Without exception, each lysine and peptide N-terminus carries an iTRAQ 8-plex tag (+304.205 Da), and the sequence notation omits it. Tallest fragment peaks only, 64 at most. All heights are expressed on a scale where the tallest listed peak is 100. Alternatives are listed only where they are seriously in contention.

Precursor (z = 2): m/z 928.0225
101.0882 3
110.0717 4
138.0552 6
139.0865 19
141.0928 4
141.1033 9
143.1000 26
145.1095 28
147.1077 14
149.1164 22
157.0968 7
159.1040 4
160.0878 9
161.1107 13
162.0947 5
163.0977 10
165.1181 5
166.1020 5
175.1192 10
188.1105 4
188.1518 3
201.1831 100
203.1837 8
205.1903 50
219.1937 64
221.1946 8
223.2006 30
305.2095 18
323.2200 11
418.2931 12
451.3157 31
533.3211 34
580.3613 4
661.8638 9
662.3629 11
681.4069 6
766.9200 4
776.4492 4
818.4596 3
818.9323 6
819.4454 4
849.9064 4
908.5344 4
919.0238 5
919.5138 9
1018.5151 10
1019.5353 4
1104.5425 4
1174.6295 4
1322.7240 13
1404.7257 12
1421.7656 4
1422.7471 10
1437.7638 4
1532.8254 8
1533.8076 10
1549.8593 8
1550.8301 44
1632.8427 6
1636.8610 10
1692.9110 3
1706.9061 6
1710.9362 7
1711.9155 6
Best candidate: LDEREGGITEK
How sure: 99%
Modified residues: only the fixed ones
Formula: C65[13C]14H135N21[15N]2O27
Theoretical neutral mass: 1854.0308 Da
Precursor mass error: -0.2 ppm
Matched intensity: 22%
Observed mass: 1854.030 Da
Residues whose order the peaks leave open: G6-I8
Fragment ions: {"b2": 533.3211, "y1": 451.3157, "tag ion": 305.2095, "y9": 1322.7240, "b10": 1404.7257, "b1": 418.2931, "b3": 662.3629, "y9^2": 661.8638, "precursor-NH3^2": 919.5138, "y3": 681.4069, "precursor-H2O^2": 919.0238, "y6": 908.5344, "b8": 1174.6295, "y2": 580.3613, "y10": 1437.7638, "b4": 818.4596}

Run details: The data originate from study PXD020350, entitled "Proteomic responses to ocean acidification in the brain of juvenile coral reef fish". Biological source: Acanthochromis polyacanthus. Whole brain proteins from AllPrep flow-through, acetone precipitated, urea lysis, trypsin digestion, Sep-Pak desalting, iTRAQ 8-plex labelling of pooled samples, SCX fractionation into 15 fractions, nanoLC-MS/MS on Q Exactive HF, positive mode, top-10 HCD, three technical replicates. Recorded for this sample: material: whole brain; time: juvenile, 5 weeks old; extract: protein, tryptic peptides, SCX fractionated; mixed channels: control and elevated CO2 (short-term, long-term, inter-generational) for sensitive and tolerant parental phenotypes. Peptides were generated by digestion with trypsin. MS/MS acquired on Q Exactive HF.